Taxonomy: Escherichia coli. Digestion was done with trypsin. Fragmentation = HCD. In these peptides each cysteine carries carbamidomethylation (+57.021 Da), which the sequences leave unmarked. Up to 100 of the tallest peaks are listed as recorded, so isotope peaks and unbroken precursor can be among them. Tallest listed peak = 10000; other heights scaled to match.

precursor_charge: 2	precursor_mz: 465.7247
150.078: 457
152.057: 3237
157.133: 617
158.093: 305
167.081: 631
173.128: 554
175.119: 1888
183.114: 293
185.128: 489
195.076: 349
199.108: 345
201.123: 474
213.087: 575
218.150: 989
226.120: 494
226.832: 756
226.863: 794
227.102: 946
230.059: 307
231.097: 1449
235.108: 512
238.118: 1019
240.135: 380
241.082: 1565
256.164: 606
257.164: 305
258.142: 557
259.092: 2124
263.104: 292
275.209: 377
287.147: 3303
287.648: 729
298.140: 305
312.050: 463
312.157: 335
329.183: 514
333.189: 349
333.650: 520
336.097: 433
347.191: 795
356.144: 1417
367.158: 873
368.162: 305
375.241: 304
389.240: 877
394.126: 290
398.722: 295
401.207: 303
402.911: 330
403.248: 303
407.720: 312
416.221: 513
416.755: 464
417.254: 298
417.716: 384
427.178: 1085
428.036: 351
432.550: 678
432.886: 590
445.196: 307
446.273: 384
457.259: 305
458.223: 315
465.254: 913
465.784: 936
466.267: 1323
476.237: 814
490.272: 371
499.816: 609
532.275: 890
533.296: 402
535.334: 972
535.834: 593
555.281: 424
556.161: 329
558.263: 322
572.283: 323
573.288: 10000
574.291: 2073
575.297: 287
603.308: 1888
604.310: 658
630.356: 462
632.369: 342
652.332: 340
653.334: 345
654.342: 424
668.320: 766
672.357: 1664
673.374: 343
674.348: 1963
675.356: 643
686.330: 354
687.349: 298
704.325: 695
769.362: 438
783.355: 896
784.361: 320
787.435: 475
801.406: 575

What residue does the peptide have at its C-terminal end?
K (lysine).

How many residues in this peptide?
8 residues long.

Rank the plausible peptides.
EEVPEEAK - 99%

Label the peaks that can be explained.
m/z 218.150: y2
m/z 347.191: y3
m/z 476.237: y4
m/z 573.288: y5
m/z 287.147: y5^2
m/z 672.357: y6
m/z 801.406: y7
m/z 401.207: y7^2
m/z 259.092: b2
m/z 201.123: y2-NH3
m/z 329.183: y3-H2O
m/z 458.223: y4-H2O
m/z 555.281: y5-H2O
m/z 654.342: y6-H2O
m/z 241.082: b2-H2O
m/z 231.097: a2
m/z 356.144: int(PEE)
m/z 287.648: y5^2+i
m/z 574.291: y5+i
m/z 575.297: y5+2i